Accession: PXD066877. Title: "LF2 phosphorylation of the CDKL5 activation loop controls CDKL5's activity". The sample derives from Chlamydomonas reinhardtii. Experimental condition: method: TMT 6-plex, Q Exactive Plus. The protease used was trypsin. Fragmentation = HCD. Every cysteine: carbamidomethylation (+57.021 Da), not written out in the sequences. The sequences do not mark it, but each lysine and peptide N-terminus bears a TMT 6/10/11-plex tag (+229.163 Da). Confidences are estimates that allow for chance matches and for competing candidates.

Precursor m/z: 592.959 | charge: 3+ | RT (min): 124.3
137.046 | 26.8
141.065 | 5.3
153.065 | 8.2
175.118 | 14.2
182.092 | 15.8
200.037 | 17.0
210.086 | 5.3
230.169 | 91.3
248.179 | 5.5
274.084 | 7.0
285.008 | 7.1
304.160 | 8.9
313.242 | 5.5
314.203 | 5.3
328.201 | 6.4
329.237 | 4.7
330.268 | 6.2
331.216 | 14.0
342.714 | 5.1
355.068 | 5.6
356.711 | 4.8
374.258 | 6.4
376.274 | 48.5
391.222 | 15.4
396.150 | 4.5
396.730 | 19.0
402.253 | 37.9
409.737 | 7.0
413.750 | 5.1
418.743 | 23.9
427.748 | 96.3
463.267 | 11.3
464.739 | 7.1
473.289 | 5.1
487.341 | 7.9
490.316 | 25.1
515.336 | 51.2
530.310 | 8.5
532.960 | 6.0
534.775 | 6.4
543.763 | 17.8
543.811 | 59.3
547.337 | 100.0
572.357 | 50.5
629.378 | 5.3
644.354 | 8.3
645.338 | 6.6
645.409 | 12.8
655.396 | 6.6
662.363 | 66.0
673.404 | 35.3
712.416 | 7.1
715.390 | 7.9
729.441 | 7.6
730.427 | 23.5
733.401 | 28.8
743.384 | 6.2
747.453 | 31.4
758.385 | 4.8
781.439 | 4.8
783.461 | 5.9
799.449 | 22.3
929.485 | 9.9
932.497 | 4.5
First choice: TALGTGS(+79.97)M(+15.99)ADGNK, 98%
Chemical formula: C64[13C]8H124N17[15N]2O28PS; Calculated mass: 1775.8531 Da; Share of listed intensity explained: 56%; Bond coverage: 11 of 12
Ion assignments:
137.046 | 26.8 <?>
141.065 | 5.3 <?>
153.065 | 8.2 <?>
175.118 | 14.2 <?>
182.092 | 15.8 <?>
200.037 | 17.0 <?>
210.086 | 5.3 <?>
230.169 | 91.3 <tag ion>
248.179 | 5.5 <?>
274.084 | 7.0 <?>
285.008 | 7.1 <?>
304.160 | 8.9 <?>
313.242 | 5.5 <?>
314.203 | 5.3 <?>
328.201 | 6.4 <?>
329.237 | 4.7 <?>
330.268 | 6.2 <?>
331.216 | 14.0 <b1>
342.714 | 5.1 <?>
355.068 | 5.6 <?>
356.711 | 4.8 <?>
374.258 | 6.4 <a2>
376.274 | 48.5 <y1>
391.222 | 15.4 <?>
396.150 | 4.5 <?>
396.730 | 19.0 <?>
402.253 | 37.9 <b2>
409.737 | 7.0 <?>
413.750 | 5.1 <?>
418.743 | 23.9 <?>
427.748 | 96.3 <?>
463.267 | 11.3 <?>
464.739 | 7.1 <?>
473.289 | 5.1 <y2-17>
487.341 | 7.9 <a3>
490.316 | 25.1 <y2>
515.336 | 51.2 <b3>
530.310 | 8.5 <y3-17>
532.960 | 6.0 <?>
534.775 | 6.4 <?>
543.763 | 17.8 <?>
543.811 | 59.3 <?>
547.337 | 100.0 <y3>
572.357 | 50.5 <b4>
629.378 | 5.3 <?>
644.354 | 8.3 <y4-18>
645.338 | 6.6 <y4-17>
645.409 | 12.8 <a5>
655.396 | 6.6 <b5-18>
662.363 | 66.0 <y4>
673.404 | 35.3 <b5>
712.416 | 7.1 <b6-18>
715.390 | 7.9 <y5-18>
729.441 | 7.6 <?>
730.427 | 23.5 <b6>
733.401 | 28.8 <y5>
743.384 | 6.2 <?>
747.453 | 31.4 <?>
758.385 | 4.8 <?>
781.439 | 4.8 <?>
783.461 | 5.9 <?>
799.449 | 22.3 <b7-98>
929.485 | 9.9 <?>
932.497 | 4.5 <?>